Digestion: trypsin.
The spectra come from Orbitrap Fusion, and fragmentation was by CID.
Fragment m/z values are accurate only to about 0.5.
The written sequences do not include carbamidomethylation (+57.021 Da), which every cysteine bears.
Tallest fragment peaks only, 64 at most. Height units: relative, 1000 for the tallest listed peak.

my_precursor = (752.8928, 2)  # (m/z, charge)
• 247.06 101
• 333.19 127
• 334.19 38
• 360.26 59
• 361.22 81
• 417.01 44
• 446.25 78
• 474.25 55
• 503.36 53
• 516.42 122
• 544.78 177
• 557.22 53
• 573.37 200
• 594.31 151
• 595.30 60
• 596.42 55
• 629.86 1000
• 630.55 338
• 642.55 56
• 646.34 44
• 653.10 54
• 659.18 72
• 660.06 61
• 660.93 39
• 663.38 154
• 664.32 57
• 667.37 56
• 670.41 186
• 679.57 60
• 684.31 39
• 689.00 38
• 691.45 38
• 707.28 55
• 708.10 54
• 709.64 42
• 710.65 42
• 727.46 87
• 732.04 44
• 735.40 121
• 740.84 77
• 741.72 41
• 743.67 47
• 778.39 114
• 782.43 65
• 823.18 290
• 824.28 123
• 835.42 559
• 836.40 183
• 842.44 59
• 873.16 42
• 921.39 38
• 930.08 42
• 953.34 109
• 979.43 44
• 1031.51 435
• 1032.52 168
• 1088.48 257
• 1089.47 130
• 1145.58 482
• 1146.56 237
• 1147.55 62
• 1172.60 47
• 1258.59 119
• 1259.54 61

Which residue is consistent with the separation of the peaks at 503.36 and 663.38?
gap=160.02; residue=cysteine (C) with carbamidomethylation; residue mass=160.03

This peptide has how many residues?
It contains 15 residues.

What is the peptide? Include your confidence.
FVIGGPVGDCGLTGR
Assignment confidence: 0.99

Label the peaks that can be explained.
247.06 b2, 333.19 y3, 360.26 b3, 474.25 b5, 503.36 y5, 516.42 y10(2+), 544.78 y11(2+), 573.37 y12(2+), 629.86 y13(2+), 646.34 y6-NH3, 663.38 y6, 664.32 y6 iso1, 670.41 b7, 727.46 b8, 778.39 y7, 835.42 y8, 836.40 y8 iso1, 842.44 b9, 1031.51 y10, 1032.52 y10 iso1, 1088.48 y11, 1089.47 y11 iso1, 1145.58 y12, 1146.56 y12 iso1, 1172.60 b12, 1258.59 y13, 1259.54 y13 iso1

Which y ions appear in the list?
y3, y5, y6, y7, y8, y10, y11, y12 and y13.

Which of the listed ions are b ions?
b2, b3, b5, b7, b8, b9 and b12.

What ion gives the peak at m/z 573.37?
Identity of m/z 573.37: y12(2+) - the last 12 residues (GGPVGDCGLTGR), charge 2+.